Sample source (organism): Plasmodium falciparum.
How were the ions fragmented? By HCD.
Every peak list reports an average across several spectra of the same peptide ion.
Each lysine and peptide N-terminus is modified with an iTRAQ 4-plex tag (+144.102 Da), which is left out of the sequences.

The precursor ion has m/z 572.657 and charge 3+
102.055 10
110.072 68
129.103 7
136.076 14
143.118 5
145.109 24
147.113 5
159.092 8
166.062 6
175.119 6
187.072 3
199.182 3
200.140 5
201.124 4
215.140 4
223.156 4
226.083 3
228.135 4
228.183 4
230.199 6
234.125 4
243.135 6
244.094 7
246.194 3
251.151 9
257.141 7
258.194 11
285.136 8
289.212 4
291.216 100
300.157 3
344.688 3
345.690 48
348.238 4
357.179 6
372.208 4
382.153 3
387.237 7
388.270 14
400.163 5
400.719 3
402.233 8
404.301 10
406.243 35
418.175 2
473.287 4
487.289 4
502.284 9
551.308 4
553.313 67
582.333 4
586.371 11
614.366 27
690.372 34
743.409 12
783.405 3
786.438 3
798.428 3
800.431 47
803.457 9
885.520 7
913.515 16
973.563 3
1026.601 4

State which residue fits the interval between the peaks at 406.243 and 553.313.
Here the gap is 147.070, a match for phenylalanine (F) with its residue mass of 147.068.

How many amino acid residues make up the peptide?
Residue count: 12.

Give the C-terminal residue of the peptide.
Lysine, i.e. K.

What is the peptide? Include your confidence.
IENIEGIIHFDK 0.99

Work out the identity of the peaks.
y1: 291.216
Imm-H: 110.072
y3: 553.313
y4^2: 345.690
b6: 800.431
y2: 406.243
y4: 690.372
b4: 614.366
tag ion: 145.109
b7: 913.515
b5: 743.409
a4: 586.371
b1: 258.194
Imm-E: 102.055
internal IH: 251.151
y5: 803.457
y5^2: 402.233
internal HF: 285.136
internal HF-CO: 257.141
b2: 387.237
a7: 885.520
internal EN: 244.094
internal ENI: 357.179
a1: 230.199
internal IE: 243.135
internal NI-CO: 200.140
internal HFD: 400.163
b8: 1026.601
internal IH-CO: 223.156
internal IE-CO: 215.140
a3: 473.287
y7^2: 487.289
internal NI: 228.135
b9^2: 582.333
internal EN-H2O: 226.083
internal IEG: 300.157
y7: 973.563
b6-NH3: 783.405
y5-NH3: 786.438
internal EG: 187.072

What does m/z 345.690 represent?
The signal at m/z 345.690 corresponds to y4^2, namely the last 4 residues (HFDK), charge 2+.

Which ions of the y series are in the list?
y1, y2, y3, y4, y5 and y7.

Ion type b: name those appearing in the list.
b1, b2, b4, b5, b6, b7, b8 and b9.